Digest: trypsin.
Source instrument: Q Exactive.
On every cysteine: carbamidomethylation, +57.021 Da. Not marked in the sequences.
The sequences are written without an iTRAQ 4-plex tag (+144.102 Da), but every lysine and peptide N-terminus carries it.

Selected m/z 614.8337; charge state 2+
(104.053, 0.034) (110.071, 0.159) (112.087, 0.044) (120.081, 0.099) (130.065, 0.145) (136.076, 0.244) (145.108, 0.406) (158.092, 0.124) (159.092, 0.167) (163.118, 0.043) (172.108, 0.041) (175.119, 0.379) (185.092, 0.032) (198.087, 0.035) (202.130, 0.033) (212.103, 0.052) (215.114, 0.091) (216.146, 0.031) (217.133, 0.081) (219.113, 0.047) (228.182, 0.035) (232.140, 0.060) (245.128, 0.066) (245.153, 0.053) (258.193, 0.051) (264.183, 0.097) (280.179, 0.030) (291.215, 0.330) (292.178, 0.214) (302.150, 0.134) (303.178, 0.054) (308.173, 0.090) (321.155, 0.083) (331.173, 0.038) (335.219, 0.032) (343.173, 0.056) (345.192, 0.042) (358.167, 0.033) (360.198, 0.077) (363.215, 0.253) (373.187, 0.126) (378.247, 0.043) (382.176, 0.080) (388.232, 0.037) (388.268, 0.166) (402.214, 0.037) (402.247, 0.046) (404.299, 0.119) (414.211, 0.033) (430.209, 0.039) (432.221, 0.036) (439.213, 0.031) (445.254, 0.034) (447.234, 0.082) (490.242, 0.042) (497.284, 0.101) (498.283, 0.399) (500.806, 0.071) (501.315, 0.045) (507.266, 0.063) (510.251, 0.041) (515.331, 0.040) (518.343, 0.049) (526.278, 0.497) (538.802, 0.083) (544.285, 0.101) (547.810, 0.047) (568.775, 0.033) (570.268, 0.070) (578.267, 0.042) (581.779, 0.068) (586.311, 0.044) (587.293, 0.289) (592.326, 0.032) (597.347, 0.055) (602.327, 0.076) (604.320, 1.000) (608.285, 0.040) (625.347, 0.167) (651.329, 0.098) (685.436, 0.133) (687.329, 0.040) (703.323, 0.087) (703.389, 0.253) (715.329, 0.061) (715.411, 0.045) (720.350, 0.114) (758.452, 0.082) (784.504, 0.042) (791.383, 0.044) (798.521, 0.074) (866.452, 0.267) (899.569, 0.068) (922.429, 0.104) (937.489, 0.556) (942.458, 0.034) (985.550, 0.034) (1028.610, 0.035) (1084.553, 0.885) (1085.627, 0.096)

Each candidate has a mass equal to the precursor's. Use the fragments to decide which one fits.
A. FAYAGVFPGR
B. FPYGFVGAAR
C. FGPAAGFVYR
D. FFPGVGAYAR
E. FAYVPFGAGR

Option E, FAYVPFGAGR. Series b and y, matched ions: 8 for A, 3 for B, 3 for C, 3 for D and 13 for E.

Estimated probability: 99%
Annotation: {"Imm-R-NH3": 112.087, "Imm-F": 120.081, "Imm-Y": 136.076, "whole tag": 145.108, "y1-NH3+": 158.092, "y1+": 175.119, "y2-NH3+": 215.114, "int. PF-CO": 217.133, "y2+": 232.140, "int. PF": 245.128, "a1+": 264.183, "b1+": 292.178, "int. PFG": 302.150, "y3+": 303.178, "a2+": 335.219, "y4-NH3+": 343.173, "y4+": 360.198, "b2+": 363.215, "int. PFGA": 373.187, "int. PFGAG": 430.209, "y5-NH3+": 490.242, "a3+": 498.283, "y5+": 507.266, "b3+": 526.278, "y6-NH3+": 587.293, "y6+": 604.320, "b4+": 625.347, "y7+": 703.389, "y8+": 866.452, "y9+": 937.489}